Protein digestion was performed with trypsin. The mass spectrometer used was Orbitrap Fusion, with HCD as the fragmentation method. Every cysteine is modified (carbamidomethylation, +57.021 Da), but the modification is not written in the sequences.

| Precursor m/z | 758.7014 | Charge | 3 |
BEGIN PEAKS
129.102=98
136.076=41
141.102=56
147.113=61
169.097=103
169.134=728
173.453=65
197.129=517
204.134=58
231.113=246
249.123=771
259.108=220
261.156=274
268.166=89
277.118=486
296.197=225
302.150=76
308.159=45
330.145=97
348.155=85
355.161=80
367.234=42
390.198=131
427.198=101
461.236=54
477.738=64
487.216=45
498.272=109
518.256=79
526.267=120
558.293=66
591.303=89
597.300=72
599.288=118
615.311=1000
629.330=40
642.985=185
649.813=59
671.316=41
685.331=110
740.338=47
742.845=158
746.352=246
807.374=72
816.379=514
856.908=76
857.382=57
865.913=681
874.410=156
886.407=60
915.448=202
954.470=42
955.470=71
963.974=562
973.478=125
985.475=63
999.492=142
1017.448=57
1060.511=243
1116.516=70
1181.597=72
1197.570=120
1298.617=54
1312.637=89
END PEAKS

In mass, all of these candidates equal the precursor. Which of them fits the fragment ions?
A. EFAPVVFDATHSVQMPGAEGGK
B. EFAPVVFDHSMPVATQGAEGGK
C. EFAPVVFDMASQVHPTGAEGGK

Option A, EFAPVVFDATHSVQMPGAEGGK. Matched b and y ion counts: 25 for A, 15 for B and 15 for C.

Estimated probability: 99%
Peak annotations: 129.102: y1-H2O; 141.102: internal AP-CO; 147.113: y1; 169.097: internal AP; 169.134: internal PV-CO; 197.129: internal PV; 204.134: y2; 249.123: a2; 259.108: b2-H2O; 261.156: y3; 268.166: internal APV; 277.118: b2; 296.197: internal PVV; 308.159: y7++; 330.145: b3-H2O; 348.155: b3; 355.161: internal PGAE; 367.234: internal APVV; 390.198: y4; 427.198: b4-H2O; 461.236: y5; 518.256: y6; 526.267: b5-H2O; 558.293: internal PVVFD; 597.300: y7-H2O; 599.288: y12++; 615.311: y7; 629.330: internal PVVFDA; 642.985: y19+++; 649.813: y13++; 685.331: y14++; 742.845: y15++; 746.352: y8; 807.374: y16-H2O++; 816.379: y16++; 856.908: y17-H2O++; 857.382: y9-NH3; 865.913: y17++; 874.410: y9; 915.448: y18++; 955.470: y10-H2O; 963.974: y19++; 973.478: y10; 999.492: y20++; 1060.511: y11; 1197.570: y12; 1298.617: y13